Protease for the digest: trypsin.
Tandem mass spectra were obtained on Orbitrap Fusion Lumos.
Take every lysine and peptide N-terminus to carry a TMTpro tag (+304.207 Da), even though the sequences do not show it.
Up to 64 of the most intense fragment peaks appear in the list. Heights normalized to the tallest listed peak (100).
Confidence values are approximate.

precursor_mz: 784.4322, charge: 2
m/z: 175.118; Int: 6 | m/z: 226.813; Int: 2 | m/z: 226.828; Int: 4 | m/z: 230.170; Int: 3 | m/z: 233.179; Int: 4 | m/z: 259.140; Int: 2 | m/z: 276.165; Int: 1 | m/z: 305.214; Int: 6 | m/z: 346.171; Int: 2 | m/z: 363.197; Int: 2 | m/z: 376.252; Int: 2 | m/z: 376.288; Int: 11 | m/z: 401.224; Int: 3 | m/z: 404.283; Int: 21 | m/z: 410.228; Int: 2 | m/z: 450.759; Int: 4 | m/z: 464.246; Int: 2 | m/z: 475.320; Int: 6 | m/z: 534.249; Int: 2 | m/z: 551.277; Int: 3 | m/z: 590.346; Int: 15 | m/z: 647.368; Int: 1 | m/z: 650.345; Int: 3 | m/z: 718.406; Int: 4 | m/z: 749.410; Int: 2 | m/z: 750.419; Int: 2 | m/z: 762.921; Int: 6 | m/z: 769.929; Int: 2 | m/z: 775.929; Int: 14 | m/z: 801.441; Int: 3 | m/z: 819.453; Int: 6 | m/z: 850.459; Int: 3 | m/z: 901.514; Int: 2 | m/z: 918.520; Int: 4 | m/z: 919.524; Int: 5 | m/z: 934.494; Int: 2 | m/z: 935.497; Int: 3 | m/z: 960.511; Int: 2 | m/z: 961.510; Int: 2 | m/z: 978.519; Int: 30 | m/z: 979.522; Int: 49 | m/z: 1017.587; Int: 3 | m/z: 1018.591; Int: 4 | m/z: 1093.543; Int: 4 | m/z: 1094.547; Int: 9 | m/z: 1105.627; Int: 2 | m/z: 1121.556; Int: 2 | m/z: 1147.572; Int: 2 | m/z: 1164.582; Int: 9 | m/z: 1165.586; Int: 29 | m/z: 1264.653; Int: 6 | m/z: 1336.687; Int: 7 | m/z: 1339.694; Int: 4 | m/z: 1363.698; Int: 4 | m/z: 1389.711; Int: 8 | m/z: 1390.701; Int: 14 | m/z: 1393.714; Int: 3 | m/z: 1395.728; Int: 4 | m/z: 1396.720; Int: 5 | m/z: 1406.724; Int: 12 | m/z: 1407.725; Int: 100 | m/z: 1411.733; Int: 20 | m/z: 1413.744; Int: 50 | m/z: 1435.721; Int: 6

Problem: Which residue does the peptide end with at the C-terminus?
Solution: Arginine [R].

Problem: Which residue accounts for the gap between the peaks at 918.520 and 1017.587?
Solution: The gap equals 99.067 and corresponds to valine (V), which has a residue mass of 99.068.

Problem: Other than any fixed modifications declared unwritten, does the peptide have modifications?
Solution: None to report.

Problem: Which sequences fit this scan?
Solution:
  VADGATVVSTSTR	almost certain

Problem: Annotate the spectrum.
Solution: y1 at 175.118; y2-NH3 at 259.140; y2 at 276.165; tag ion at 305.214; y3-NH3 at 346.171; y3 at 363.197; a1 at 376.288; b1 at 404.283; y4 at 464.246; b2 at 475.320; y5-NH3 at 534.249; y5 at 551.277; b3 at 590.346; b4 at 647.368; y6 at 650.345; b5 at 718.406; y7 at 749.410; b6-H2O at 801.441; b6 at 819.453; y8 at 850.459; b7 at 918.520; y10-H2O at 960.511; y10-H2O isotope at 961.510; y10 at 978.519; b8 at 1017.587; y11 at 1093.543; y12 at 1164.582

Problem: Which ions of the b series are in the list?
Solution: b1, b2, b3, b4, b5, b6, b7 and b8.

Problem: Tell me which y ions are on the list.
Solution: y1, y2, y3, y4, y5, y6, y7, y8, y10, y11 and y12.